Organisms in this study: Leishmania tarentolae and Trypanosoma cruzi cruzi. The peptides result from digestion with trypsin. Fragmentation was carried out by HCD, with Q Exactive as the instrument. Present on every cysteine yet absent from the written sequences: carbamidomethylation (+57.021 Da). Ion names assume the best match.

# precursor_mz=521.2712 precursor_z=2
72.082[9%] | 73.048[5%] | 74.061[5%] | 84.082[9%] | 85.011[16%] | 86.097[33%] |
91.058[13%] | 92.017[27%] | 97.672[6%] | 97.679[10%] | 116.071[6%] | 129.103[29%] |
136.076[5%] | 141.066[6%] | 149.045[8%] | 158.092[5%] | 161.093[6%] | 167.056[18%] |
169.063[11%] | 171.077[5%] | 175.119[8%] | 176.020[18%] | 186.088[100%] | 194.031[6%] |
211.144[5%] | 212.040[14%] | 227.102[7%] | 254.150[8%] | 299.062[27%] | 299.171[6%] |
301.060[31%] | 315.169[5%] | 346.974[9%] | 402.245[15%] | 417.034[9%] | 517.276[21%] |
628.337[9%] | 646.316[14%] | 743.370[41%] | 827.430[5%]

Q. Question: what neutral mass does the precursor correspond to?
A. The m/z less the proton mass (1.00728), all multiplied by 2, is 1040.528 Da.

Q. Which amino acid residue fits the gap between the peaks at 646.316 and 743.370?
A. The distance between the peaks is 97.054, which fits the residue mass of proline (P), 97.053.

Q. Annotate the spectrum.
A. 72.082 immonium V, 86.097 immonium L/I, 158.092 a2, 169.063 b2-NH3, 175.119 y1, 186.088 b2, 211.144 LP internal, 227.102 PE internal, 299.171 b3, 402.245 y4, 517.276 y5, 646.316 y6, 743.370 y7

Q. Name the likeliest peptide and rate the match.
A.
- ANLPEDGVAR | 0.99